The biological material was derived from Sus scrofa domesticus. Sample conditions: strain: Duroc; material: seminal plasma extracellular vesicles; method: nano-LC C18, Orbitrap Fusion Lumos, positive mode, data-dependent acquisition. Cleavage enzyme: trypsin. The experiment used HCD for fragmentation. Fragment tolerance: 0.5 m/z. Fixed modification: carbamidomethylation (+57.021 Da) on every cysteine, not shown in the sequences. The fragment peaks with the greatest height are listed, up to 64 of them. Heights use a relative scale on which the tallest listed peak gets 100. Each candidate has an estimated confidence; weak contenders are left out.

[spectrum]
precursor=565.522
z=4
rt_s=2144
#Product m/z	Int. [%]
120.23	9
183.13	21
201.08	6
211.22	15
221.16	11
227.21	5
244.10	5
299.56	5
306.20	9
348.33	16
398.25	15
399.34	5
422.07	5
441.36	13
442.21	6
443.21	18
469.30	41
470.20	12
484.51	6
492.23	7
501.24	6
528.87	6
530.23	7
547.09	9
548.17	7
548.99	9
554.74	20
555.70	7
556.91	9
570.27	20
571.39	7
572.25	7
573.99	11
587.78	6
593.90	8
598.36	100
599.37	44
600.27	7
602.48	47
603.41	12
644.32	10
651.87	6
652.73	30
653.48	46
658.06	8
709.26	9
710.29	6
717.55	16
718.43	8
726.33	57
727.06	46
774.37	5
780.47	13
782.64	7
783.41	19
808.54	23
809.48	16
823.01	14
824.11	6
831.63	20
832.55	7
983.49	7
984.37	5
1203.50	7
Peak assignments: 306.20 [y2 +RM]; 443.21 [y3 +H]; 709.26 [y5 +HE]; 983.49 [y7 +CN]; 492.23 [y7++]; 573.99 [y8++ +Y]; 1203.50 [y9 +G]; 602.48 [y9++]; 652.73 [y10++ +T]; 726.33 [y11++ +F]; 831.63 [y13++ +PL]; 554.74 [y13+++]; 398.25 [b4]; 469.30 [b5 +A]; 598.36 [b6 +E]; 348.33 [b7++ +P]; 808.54 [b8 +L]; 528.87 [b10++ +FT]; 441.36 [a5]; 780.47 [a8]; 120.23 [imm. F]; 399.34 [b4 isotope]; 470.20 [b5 isotope]; 599.37 [b6 isotope]; 809.48 [b8 isotope]; 984.37 [y7 isotope]
Ranked matches:
1) RGIAAEPLFTGYCNHEHRM, probability 99%
Monoisotopic mass: 2258.0473 Da | Matched intensity: 58% | Cleavages seen: 12 of 18 | Protein match: Beta-hexosaminidase subunit beta (HEXB, Q29548) | Residues: 513-531 | Protein's organism: Sus scrofa | Stretches of unproven order: R1-A4, C13-N14, H15-E16, R18-M19